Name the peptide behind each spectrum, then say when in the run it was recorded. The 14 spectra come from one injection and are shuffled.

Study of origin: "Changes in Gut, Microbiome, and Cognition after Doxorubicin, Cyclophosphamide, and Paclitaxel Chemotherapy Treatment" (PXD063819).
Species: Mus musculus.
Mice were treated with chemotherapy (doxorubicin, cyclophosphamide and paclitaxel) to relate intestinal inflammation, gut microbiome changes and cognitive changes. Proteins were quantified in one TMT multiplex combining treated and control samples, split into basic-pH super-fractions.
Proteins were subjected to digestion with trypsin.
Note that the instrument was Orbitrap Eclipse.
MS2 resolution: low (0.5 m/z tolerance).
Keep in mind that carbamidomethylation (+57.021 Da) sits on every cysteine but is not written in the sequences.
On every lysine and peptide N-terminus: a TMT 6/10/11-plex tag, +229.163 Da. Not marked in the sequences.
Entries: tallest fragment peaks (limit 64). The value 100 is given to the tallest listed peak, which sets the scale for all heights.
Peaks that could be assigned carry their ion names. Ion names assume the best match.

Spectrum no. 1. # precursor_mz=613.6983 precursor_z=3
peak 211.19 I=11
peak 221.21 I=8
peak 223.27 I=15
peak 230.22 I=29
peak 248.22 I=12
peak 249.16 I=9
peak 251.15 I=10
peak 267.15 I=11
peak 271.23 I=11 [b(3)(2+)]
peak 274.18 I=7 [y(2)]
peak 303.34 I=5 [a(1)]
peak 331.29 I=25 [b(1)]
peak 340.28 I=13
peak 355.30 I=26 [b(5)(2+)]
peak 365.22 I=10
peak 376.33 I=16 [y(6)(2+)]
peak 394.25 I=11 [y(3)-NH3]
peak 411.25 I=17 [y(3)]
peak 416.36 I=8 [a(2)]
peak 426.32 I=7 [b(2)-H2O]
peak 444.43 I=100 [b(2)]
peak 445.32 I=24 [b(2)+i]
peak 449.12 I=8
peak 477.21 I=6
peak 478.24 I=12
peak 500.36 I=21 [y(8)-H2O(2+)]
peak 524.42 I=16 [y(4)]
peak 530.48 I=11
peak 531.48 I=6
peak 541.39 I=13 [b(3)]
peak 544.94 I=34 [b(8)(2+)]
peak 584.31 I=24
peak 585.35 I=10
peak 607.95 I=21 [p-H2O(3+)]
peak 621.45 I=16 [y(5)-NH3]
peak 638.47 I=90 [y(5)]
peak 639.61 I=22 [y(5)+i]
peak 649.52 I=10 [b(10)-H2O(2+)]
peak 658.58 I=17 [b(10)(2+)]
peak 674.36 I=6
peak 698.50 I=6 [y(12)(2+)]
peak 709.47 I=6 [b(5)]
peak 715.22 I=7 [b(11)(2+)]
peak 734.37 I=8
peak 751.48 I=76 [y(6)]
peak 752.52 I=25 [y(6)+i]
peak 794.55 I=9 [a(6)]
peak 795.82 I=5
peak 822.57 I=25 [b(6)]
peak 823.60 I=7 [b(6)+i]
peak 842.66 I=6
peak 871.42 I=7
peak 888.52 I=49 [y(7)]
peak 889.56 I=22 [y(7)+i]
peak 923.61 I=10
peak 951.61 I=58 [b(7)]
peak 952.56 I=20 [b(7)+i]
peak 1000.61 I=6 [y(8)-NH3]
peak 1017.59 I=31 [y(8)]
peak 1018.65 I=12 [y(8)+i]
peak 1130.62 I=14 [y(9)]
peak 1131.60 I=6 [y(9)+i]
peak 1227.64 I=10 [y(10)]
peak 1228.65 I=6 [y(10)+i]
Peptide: TLPAPLEHINLHVR
Confidence in the match: high
Recorded at 37.9 min

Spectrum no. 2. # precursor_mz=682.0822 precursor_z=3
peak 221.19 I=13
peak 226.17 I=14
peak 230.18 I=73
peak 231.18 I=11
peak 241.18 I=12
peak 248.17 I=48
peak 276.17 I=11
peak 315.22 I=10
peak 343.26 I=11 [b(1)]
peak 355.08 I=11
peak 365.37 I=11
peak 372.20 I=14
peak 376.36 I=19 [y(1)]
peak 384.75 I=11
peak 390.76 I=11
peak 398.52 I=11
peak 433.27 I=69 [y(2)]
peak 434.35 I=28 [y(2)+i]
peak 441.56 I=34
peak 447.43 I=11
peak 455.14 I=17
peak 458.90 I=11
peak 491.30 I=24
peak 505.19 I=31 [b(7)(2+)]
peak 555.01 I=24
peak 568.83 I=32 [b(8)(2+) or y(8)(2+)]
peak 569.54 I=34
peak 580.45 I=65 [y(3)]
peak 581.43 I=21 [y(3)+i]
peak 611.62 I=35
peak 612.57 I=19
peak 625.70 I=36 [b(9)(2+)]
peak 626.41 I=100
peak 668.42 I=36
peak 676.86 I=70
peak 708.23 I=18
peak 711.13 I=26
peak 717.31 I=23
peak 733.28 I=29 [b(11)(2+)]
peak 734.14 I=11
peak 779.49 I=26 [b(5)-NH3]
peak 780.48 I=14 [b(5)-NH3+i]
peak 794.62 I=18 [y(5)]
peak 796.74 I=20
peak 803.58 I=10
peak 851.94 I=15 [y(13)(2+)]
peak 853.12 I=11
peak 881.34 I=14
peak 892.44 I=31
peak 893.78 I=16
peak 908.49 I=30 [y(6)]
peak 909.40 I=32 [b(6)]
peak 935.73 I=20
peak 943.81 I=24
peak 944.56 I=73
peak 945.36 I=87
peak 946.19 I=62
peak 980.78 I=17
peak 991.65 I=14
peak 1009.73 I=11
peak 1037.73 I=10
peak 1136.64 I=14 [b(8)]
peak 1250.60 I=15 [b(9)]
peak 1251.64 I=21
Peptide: LERPAIVQNITFGK
Confidence in the match: high
Recorded at 42.5 min

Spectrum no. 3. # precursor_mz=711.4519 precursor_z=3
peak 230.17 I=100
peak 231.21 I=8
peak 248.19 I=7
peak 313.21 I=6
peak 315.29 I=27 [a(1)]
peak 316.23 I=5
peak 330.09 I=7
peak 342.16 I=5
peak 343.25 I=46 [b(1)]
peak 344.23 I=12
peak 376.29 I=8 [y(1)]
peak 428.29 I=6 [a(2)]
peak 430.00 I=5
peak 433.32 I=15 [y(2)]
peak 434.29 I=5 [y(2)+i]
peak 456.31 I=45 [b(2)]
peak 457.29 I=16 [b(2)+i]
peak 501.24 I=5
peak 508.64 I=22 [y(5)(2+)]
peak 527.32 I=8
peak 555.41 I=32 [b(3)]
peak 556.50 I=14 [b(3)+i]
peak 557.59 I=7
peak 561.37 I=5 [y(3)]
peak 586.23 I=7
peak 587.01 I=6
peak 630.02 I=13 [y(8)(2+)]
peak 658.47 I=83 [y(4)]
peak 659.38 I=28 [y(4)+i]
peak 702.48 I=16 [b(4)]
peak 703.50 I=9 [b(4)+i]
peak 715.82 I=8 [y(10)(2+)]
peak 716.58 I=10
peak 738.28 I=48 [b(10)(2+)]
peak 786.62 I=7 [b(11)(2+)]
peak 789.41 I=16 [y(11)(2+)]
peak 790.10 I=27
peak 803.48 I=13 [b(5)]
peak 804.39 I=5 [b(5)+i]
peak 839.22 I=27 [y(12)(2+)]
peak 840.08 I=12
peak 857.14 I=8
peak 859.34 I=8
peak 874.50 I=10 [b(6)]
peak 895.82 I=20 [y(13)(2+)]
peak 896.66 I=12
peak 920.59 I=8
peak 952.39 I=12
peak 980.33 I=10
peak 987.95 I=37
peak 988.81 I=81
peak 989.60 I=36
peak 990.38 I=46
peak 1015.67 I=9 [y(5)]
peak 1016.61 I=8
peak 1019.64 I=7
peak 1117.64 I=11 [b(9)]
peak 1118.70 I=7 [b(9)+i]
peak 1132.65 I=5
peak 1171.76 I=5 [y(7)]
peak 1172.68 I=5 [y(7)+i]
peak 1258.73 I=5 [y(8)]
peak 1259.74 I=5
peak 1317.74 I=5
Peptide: LLVFTASGVKPQGK
Confidence in the match: high
Recorded at 42.7 min

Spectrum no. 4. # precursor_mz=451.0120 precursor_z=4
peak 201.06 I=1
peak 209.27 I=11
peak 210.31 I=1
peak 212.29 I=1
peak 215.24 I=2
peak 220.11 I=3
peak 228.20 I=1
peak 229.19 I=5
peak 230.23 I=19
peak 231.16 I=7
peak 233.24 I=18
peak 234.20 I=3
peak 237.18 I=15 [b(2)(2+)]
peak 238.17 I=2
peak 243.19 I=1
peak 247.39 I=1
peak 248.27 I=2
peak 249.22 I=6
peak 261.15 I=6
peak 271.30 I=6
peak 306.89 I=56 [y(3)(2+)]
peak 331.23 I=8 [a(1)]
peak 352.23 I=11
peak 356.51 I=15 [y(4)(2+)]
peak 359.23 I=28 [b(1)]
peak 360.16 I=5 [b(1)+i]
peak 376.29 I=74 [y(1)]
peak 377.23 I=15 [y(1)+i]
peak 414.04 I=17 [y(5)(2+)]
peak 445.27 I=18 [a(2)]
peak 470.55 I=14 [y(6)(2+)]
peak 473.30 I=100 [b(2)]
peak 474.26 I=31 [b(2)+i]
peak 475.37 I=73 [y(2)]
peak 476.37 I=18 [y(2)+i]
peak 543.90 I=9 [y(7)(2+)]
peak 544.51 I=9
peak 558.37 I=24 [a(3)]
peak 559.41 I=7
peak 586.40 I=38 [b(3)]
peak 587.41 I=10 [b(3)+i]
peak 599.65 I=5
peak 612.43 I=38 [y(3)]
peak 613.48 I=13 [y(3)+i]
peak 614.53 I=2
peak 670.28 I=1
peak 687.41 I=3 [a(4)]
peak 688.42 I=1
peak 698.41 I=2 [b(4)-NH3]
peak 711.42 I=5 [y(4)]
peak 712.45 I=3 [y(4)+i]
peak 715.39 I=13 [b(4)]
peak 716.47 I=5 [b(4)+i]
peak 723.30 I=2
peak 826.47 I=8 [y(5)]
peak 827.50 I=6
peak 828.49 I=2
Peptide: ENLEFIDVHVK
Confidence in the match: high
Recorded at 41.5 min

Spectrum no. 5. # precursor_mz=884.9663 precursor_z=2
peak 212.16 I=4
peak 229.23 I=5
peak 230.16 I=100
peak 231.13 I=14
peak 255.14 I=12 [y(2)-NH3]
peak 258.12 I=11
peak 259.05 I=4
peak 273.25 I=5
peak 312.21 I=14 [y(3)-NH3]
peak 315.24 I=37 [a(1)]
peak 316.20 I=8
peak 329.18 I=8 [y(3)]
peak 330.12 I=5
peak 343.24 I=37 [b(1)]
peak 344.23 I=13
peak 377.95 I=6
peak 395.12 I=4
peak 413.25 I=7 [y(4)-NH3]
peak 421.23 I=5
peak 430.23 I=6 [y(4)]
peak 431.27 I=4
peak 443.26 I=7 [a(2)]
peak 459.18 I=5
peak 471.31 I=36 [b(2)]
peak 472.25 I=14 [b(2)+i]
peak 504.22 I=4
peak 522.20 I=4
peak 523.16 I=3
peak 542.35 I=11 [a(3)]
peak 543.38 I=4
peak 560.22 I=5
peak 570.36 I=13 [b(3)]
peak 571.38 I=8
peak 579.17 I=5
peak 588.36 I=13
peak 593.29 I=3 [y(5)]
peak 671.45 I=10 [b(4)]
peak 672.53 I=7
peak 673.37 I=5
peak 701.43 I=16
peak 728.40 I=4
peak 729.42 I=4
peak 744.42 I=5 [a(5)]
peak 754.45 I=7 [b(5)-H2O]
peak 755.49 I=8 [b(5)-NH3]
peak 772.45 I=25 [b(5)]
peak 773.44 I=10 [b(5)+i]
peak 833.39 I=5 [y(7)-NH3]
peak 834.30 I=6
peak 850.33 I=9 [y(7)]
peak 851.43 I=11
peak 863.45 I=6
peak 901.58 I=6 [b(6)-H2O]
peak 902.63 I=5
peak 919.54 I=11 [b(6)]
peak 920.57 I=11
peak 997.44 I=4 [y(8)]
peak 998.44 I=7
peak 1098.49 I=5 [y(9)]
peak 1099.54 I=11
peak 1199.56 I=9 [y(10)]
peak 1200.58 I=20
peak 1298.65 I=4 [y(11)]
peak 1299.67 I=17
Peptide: IQVTTFPCYTGPR
Confidence in the match: high
Recorded at 41.5 min

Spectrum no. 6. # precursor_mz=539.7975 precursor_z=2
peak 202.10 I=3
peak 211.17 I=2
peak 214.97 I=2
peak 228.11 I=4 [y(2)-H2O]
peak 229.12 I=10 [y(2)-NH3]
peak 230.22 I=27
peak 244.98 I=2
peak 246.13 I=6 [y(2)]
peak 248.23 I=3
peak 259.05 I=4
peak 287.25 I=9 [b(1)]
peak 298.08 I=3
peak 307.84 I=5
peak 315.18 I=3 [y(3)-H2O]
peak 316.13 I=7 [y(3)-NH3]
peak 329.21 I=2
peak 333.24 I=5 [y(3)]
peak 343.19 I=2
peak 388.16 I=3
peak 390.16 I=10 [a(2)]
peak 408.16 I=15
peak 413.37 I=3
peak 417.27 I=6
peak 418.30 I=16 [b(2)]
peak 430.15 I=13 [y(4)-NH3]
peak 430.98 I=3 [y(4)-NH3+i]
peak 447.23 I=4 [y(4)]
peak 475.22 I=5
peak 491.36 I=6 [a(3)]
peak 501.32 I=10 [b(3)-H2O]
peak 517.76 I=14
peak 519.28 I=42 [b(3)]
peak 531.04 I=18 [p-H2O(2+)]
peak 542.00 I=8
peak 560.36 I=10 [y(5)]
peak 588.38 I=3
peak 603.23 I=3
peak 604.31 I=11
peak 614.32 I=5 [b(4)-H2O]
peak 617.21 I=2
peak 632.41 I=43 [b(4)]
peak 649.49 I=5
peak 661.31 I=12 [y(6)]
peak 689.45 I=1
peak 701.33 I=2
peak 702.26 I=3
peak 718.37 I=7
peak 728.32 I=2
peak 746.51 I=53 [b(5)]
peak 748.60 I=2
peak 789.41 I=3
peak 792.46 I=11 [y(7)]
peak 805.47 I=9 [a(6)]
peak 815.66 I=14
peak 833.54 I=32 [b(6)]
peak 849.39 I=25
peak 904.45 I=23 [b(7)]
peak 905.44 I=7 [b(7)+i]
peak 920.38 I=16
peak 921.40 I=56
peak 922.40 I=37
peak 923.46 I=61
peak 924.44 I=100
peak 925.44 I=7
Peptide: GMTLNSAR
Confidence in the match: high
Recorded at 16.9 min

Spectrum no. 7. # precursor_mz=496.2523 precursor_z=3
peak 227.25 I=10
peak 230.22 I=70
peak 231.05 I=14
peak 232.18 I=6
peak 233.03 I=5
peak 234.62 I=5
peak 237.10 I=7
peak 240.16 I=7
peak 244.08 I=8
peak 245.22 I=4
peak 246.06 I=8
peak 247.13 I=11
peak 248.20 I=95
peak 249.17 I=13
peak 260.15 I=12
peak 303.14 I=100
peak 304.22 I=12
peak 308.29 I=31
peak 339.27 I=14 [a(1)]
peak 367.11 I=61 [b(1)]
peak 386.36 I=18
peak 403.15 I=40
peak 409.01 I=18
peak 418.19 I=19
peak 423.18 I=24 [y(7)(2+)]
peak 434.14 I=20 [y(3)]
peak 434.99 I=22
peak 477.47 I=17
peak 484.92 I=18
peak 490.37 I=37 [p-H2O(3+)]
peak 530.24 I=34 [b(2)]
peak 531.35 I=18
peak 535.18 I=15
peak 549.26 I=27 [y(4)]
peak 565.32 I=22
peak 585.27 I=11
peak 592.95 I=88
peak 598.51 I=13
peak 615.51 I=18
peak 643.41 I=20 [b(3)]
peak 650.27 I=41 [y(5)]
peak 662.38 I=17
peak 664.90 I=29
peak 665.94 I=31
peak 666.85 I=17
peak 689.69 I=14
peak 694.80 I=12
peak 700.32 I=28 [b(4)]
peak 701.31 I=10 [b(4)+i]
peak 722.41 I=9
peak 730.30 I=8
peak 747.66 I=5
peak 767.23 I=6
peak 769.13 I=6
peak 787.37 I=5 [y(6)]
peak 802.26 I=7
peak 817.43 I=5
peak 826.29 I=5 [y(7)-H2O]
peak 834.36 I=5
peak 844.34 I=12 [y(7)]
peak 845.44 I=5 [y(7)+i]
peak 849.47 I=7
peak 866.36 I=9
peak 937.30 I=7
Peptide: HYLGHTDCVR
Confidence in the match: high
Recorded at 11.1 min

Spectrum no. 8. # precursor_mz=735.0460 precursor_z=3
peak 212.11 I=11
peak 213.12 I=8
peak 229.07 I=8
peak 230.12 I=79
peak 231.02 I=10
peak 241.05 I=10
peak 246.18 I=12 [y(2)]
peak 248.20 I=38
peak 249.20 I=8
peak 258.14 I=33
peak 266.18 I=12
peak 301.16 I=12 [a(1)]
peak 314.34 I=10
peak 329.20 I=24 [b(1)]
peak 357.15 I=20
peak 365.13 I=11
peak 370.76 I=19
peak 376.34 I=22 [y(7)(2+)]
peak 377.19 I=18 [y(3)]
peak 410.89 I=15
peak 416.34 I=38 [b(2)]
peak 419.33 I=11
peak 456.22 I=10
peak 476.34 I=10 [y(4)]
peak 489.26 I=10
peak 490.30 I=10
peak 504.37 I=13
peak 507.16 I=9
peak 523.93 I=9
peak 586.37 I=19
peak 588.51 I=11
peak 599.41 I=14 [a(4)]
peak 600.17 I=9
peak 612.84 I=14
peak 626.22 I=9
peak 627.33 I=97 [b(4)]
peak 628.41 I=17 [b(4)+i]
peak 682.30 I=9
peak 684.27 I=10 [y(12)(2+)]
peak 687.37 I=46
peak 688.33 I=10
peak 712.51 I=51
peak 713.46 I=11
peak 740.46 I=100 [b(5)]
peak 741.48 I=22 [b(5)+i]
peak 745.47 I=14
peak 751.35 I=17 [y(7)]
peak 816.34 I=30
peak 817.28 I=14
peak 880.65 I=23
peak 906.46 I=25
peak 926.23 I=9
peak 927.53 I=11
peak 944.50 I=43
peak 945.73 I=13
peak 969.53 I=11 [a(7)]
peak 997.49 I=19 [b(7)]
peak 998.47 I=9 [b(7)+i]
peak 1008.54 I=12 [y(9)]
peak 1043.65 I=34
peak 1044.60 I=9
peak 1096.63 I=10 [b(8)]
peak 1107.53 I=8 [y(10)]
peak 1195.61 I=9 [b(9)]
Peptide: VSPNLPCVVQEGAM[+15.9949]VMAR
Confidence in the match: fairly high
Recorded at 50.8 min

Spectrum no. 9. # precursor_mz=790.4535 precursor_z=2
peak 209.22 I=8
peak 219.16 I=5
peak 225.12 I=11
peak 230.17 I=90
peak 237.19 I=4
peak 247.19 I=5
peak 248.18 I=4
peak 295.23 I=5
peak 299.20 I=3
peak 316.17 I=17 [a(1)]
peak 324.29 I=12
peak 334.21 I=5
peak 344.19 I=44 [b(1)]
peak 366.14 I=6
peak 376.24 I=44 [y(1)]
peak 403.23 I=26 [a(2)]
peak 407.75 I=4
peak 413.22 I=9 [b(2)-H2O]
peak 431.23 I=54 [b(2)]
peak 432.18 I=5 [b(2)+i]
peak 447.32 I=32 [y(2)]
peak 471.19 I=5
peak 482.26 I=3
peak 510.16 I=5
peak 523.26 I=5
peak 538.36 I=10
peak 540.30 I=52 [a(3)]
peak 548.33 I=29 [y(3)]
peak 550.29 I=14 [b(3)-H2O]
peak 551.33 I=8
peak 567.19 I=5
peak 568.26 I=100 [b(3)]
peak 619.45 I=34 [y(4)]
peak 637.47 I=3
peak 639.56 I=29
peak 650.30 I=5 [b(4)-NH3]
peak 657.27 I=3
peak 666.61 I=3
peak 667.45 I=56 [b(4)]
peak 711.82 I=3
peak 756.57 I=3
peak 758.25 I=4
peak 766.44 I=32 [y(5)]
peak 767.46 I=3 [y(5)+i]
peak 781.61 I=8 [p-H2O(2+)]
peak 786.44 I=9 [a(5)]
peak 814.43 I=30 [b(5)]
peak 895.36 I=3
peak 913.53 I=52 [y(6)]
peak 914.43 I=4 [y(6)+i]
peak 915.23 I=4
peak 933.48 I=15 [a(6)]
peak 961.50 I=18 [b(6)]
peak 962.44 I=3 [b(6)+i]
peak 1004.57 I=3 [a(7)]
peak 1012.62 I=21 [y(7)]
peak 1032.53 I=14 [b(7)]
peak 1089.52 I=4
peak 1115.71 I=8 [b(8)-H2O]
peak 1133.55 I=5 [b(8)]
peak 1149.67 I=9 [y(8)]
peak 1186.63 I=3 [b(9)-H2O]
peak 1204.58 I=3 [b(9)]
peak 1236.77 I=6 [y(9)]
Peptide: NSHVFFATAK
Confidence in the match: high
Recorded at 26.2 min

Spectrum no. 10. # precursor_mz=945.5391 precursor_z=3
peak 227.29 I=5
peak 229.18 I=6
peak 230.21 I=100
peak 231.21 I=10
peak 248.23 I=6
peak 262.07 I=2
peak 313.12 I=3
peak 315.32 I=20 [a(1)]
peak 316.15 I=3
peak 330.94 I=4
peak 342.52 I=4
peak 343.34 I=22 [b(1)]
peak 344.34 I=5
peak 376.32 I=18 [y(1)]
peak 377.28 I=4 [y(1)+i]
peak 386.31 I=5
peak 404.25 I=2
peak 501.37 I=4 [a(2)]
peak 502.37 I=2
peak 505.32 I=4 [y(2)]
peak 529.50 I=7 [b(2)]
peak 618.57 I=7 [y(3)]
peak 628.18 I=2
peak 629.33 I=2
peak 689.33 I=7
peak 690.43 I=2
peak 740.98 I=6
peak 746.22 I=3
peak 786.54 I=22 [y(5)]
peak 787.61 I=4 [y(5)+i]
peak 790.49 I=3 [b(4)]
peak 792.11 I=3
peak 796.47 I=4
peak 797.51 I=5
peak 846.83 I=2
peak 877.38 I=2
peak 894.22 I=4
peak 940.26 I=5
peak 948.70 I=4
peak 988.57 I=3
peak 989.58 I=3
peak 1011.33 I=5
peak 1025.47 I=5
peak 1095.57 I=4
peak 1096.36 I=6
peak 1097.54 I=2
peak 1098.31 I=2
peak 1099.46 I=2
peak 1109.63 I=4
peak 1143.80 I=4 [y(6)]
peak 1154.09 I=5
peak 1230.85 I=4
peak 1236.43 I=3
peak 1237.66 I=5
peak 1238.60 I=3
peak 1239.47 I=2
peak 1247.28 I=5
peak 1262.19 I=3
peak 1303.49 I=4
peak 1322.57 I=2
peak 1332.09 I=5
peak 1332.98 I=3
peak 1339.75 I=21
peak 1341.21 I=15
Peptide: LWCTCFRPELVKPALEK
Confidence in the match: high
Recorded at 48.5 min

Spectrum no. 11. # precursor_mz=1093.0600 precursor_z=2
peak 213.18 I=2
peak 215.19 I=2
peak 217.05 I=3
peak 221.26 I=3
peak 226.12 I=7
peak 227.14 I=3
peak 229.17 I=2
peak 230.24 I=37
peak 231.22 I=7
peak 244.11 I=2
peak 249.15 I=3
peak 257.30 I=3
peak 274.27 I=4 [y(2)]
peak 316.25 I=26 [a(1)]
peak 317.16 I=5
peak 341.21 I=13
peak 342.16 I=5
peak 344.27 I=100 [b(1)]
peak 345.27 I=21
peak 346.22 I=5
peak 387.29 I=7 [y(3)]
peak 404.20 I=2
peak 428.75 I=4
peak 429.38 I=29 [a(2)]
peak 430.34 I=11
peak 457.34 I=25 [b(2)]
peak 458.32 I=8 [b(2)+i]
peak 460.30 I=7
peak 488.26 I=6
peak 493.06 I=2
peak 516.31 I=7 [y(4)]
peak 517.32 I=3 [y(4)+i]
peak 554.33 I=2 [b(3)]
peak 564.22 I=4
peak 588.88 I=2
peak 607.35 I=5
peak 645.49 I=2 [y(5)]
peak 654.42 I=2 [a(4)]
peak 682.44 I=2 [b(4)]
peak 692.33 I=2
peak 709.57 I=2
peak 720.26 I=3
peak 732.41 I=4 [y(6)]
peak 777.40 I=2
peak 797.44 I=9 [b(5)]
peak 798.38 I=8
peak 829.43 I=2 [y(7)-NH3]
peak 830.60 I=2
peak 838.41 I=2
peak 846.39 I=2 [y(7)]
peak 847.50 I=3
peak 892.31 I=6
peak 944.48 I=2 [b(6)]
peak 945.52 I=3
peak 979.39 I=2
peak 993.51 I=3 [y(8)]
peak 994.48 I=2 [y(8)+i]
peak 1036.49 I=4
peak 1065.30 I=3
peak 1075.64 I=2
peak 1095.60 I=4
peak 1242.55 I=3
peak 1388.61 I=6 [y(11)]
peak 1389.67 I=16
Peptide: NIPQDFFTFNSEEIVR
Confidence in the match: high
Recorded at 57.1 min

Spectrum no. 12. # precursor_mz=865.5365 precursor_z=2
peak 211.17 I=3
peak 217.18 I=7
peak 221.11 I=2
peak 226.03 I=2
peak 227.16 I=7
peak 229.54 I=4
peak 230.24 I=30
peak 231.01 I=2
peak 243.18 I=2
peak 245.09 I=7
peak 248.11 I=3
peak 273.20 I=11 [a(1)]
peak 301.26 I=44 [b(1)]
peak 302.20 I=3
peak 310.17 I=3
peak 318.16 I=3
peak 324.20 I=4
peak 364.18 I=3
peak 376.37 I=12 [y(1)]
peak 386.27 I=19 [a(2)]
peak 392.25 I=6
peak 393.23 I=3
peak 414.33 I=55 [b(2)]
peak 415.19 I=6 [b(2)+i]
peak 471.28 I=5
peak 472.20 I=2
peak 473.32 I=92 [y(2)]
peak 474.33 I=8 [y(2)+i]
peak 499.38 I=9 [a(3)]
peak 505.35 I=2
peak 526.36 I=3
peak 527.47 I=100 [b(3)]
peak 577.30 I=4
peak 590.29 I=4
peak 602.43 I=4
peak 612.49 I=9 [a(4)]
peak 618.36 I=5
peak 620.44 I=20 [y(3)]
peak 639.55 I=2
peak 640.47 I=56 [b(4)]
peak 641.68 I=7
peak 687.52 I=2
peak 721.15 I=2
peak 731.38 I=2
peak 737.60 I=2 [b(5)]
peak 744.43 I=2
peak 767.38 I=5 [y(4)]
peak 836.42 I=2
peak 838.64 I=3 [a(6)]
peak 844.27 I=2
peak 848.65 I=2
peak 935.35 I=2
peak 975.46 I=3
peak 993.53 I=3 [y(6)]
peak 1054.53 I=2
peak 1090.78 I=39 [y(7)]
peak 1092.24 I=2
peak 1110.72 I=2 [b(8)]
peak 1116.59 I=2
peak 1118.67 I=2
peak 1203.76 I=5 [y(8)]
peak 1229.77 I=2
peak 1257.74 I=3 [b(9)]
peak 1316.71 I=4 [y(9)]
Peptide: AILLPEPFFPK
Confidence in the match: high
Recorded at 61.3 min

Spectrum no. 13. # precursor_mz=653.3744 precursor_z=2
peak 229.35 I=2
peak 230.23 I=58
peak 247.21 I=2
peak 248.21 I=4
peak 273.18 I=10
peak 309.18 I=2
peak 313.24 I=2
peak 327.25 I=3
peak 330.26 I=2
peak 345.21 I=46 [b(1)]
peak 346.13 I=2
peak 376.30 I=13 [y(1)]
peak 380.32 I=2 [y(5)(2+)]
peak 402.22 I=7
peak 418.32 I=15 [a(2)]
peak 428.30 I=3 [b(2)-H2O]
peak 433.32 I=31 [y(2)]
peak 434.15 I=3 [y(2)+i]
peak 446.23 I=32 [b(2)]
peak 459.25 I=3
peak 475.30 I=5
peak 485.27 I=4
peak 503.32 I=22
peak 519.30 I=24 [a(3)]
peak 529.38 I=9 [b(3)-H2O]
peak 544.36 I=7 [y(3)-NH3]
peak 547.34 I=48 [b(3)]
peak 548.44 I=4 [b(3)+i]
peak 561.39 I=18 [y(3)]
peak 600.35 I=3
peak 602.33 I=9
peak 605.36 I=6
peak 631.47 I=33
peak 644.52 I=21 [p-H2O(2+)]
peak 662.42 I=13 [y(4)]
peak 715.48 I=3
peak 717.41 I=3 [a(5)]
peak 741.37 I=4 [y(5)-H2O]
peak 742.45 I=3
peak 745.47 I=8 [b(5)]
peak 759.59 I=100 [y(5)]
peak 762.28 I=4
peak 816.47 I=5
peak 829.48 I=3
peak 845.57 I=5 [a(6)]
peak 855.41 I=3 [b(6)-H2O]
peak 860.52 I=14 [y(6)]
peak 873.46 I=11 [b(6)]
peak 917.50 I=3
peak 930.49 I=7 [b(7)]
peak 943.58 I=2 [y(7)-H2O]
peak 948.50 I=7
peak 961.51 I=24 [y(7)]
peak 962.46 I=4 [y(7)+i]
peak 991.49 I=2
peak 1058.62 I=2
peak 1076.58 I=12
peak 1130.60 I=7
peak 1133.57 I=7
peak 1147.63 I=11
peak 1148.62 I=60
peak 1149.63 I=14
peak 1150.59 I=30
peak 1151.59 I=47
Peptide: DTTPTQGK
Confidence in the match: high
Recorded at 12.4 min

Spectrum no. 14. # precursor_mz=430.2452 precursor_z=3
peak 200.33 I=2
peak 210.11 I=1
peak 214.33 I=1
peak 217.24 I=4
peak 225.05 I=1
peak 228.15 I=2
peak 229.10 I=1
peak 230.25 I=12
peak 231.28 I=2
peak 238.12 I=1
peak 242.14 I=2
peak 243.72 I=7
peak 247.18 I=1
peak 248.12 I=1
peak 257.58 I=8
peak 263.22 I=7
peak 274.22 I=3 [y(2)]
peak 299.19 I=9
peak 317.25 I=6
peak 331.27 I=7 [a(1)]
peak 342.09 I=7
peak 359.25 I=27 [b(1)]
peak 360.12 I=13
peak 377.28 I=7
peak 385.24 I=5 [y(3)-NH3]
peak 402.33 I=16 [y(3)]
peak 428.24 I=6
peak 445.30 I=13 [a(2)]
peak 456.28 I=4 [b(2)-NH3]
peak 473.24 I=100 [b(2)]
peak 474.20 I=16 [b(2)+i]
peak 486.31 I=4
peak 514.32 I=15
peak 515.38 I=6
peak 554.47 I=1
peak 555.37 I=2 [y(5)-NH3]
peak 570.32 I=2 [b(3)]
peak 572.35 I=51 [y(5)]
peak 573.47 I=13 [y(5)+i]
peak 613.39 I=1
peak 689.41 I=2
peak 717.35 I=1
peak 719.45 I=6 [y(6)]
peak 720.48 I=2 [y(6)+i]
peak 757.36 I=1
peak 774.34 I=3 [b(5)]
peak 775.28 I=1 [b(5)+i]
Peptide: ENPFGIQVR
Confidence in the match: fairly high
Recorded at 36.2 min